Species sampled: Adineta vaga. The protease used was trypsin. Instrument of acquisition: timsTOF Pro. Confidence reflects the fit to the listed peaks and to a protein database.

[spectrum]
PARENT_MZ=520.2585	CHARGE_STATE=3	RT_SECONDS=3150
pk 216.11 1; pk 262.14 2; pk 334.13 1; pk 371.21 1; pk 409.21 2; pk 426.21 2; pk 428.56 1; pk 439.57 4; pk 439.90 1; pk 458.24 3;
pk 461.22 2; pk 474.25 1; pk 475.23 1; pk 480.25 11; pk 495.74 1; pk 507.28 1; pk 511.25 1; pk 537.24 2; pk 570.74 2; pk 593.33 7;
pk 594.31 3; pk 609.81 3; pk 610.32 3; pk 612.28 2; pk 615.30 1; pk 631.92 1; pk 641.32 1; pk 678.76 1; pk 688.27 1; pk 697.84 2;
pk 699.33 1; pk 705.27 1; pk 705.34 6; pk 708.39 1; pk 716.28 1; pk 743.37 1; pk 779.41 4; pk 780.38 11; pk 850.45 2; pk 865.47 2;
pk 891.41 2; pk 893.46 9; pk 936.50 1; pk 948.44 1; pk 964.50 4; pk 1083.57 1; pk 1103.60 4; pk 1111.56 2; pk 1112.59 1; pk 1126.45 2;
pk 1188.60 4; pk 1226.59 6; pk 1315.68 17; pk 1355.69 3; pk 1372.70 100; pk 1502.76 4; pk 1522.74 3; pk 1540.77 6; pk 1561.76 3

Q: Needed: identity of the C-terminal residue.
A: That is lysine (K).

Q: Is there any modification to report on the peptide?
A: No.

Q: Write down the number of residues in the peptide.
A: Residues: 14.

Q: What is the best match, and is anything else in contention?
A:
1. GEGPDRPAWLAFDK	0.99

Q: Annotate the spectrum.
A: [(262.14, "y2"), (409.21, "y3"), (480.25, "y4"), (593.33, "y5"), (779.41, "y6"), (850.45, "y7"), (474.25, "y8^2"), (1103.60, "y9"), (1315.68, "y11"), (1372.70, "y12"), (612.28, "b6"), (1355.69, "y12-17"), (948.44, "b9-18"), (371.21, "AWL internal")]

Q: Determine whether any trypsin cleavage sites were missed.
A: Zero missed sites.

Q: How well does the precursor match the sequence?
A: theoretical_mz=520.2598; error=-2.5 ppm.

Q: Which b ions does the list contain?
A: b6.